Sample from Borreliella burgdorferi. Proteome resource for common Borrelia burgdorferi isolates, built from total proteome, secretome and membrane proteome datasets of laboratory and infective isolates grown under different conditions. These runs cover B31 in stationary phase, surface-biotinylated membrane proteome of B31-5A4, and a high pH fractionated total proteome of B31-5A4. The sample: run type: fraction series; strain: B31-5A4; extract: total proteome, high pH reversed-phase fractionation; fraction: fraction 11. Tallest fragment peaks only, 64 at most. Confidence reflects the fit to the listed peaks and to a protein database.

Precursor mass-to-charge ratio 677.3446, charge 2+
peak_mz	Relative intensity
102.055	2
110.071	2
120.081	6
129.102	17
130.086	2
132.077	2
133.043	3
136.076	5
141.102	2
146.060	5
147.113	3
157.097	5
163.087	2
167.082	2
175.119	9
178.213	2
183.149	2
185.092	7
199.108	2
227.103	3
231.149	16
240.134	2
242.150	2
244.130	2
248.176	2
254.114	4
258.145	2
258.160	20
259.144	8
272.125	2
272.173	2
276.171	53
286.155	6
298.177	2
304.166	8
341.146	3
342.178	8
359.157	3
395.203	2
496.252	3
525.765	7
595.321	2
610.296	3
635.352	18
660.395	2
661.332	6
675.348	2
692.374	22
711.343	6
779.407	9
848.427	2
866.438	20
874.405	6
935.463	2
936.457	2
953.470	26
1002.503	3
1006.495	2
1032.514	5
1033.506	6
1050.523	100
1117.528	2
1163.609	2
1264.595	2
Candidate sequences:
1. KQ(deam)ISNFFSPER, 70%
2. KQISN(deam)FFSPER, 30%
These differ only in where the modification sits.
Neutral mass: 1352.675 Da
Fragment ions (first sequence):
175.12 y1
258.15 b2
866.44 b7
953.47 b8
1050.52 b9
525.77 b9++
286.16 y2-H2O
240.13 b2-H2O
848.43 b7-H2O
935.46 b8-H2O
1032.51 b9-H2O
1033.51 b9-NH3
157.10 int SP-CO
167.08 int SP-H2O
185.09 int SP
199.11 int PE-CO
227.10 int PE
102.06 immonium E
120.08 immonium F